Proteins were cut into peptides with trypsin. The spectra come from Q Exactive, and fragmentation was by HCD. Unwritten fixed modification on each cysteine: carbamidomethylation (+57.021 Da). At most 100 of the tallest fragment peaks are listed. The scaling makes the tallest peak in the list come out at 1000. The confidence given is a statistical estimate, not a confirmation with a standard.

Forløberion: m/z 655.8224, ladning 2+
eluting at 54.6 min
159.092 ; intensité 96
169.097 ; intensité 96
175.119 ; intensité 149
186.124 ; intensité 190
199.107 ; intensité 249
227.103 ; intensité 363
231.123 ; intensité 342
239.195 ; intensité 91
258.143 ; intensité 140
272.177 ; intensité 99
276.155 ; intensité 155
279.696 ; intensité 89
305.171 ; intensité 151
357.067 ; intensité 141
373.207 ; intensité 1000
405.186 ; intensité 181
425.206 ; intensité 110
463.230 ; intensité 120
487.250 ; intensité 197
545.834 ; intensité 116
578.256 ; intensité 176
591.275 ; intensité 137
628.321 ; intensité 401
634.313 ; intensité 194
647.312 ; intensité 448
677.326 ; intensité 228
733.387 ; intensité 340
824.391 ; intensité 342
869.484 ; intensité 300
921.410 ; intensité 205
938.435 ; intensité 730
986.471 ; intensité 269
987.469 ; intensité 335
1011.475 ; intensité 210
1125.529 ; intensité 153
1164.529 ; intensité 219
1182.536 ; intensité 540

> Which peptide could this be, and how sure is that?
KGNYDVFNPEK [high]

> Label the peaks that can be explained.
373.207: y_3; 938.435: b_8; 1182.536: y_10; 647.312: p-NH3^2+; 227.103: internal PE; 824.391: b_7; 733.387: y_6; 199.107: internal PE-CO; 677.326: b_6; 1164.529: b_10; 1011.475: y_8; 921.410: b_8-NH3; 487.250: y_4; 634.313: y_5; 186.124: b_2; 578.256: b_5; 276.155: y_2; 1125.529: y_9; 258.143: y_2-H2O; 463.230: b_4; 169.097: b_2-NH3

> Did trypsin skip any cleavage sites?
No cut occurred after K1, so the count is 1.

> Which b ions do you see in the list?
b2, b4, b5, b6, b7, b8 and b10.